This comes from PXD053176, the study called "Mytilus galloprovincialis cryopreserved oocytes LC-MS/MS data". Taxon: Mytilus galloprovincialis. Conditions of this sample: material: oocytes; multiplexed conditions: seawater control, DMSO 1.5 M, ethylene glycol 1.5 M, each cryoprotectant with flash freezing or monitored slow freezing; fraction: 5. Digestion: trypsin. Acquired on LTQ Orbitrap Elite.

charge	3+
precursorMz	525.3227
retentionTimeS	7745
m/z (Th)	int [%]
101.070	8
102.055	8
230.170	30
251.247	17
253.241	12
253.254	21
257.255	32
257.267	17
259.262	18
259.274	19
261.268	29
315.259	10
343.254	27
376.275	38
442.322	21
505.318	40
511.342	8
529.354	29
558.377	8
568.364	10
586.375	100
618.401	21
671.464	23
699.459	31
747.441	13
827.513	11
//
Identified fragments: y1+ +K(+229.16) at 376.28; y2+ +E at 505.32; y3+ +L at 618.40; y4+ +E at 747.44; b3+ +DK(+229.16)I at 586.38; b4+ +L at 699.46; b5+ +Q at 827.51; b3-H2O+ at 568.36; a3+ at 558.38; a4+ at 671.46; imm(Q) at 101.07; imm(E) at 102.06; intact tag at 230.17
Ranking:
  DK(+229.16)ILQELEK(+229.16), probability 0.99
Elemental formula: C65[13C]8H126N14[15N]2O21 | Calculated monoisotopic mass: 1572.9493 Da | Explained intensity: 57% | From protein: Mitochondrial-processing peptidase subunit alpha (MGAL_10B022544, A0A8B6EGJ9) | Residues: 125-133 | Observed mass: 1572.946 Da